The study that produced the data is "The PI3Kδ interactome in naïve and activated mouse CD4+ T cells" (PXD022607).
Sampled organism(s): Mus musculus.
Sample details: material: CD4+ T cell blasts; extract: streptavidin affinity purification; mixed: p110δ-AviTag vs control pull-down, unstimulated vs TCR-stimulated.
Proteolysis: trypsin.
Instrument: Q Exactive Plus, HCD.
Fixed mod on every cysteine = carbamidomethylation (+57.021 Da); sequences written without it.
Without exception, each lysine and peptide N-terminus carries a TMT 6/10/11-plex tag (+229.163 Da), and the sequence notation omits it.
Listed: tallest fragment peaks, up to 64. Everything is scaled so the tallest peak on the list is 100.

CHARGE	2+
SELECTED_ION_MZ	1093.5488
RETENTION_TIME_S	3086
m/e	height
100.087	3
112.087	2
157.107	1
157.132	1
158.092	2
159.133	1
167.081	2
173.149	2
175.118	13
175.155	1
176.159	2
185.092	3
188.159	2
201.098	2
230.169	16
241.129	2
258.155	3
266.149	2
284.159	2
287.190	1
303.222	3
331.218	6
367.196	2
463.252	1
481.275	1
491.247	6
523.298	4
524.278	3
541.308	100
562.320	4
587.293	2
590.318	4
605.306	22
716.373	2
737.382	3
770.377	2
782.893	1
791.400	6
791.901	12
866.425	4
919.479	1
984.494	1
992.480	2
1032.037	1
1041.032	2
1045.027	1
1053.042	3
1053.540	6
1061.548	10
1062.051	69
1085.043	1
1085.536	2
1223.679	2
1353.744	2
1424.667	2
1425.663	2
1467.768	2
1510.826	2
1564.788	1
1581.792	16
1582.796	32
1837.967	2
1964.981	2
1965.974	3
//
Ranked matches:
* TCVFEKENDPSVM[Oxidation]R (99%)
PTMs: oxidation on M13
Formula: C87[13C]8H154N22[15N]2O30S2
Calculated mass: 2185.0913 Da
Backbone bonds with an ion: 8 of 13
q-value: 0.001
Protein's organism: Mus musculus
Stretches of unproven order: E7-D9, P10-M13
Fragment assignments: [(112.09, "R-NH3 immonium"), (157.11, "y1-H2O"), (158.09, "y1-NH3"), (175.12, "y1"), (230.17, "cleaved tag"), (258.16, "y2-CH4SO"), (266.15, "internal PSV-H2O"), (284.16, "internal PSV"), (303.22, "a1"), (331.22, "b1"), (463.25, "a2"), (491.25, "b2"), (541.31, "y5-CH4SO"), (562.32, "a3"), (587.29, "y5-H2O"), (590.32, "b3"), (605.31, "y5"), (716.37, "internal KEND"), (737.38, "b4"), (770.38, "y7-CH4SO"), (782.89, "b9-NH3++"), (791.40, "b9++"), (866.43, "b5"), (1061.55, "p-CH4SO++"), (1085.04, "p-NH3++"), (1085.54, "p-NH3++ M+1"), (1223.68, "b6"), (1581.79, "b9")]